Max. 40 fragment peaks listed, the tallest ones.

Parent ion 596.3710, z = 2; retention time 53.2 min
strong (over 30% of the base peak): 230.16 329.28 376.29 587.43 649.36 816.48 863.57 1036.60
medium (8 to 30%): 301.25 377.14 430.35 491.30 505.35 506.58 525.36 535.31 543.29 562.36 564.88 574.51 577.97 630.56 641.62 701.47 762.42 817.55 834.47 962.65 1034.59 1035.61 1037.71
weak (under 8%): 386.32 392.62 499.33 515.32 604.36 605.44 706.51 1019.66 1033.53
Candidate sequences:
1. [+229.1629]-VTISADK[+229.1629] (99%)
Mods: a TMT 6/10/11-plex tag on the N-terminus and a TMT 6/10/11-plex tag on K7
Molecular formula: C47[13C]8H96N10[15N]2O16
Precursor error: -0.2 ppm
Specificity: one end was not made by the enzyme
Matched peaks: 376.29 y1, 816.48 b6, 863.57 y6, 649.36 y4, 329.28 b1, 587.43 parent-H2O++, 543.29 b3, 430.35 b2, 762.42 y5, 301.25 a1, 630.56 b4, 562.36 y3, 491.30 y2, 817.55 b6 M+1, 525.36 b3-H2O, 701.47 b5, 377.14 y1 M+1, 515.32 a3

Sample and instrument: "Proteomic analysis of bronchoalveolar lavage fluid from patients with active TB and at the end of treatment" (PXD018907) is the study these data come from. Sampled organism(s): Homo sapiens. Sample conditions: material: bronchoalveolar lavage fluid supernatant; mixed groups: active TB pretreatment and end of treatment in one TMT set; extract: albumin and IgG depleted, C18 StageTip fractionated peptides; fraction: fraction 4. Proteolysis: trypsin. These are CID spectra acquired on Orbitrap Fusion Lumos. Expect fragment mass errors of up to 0.5 m/z.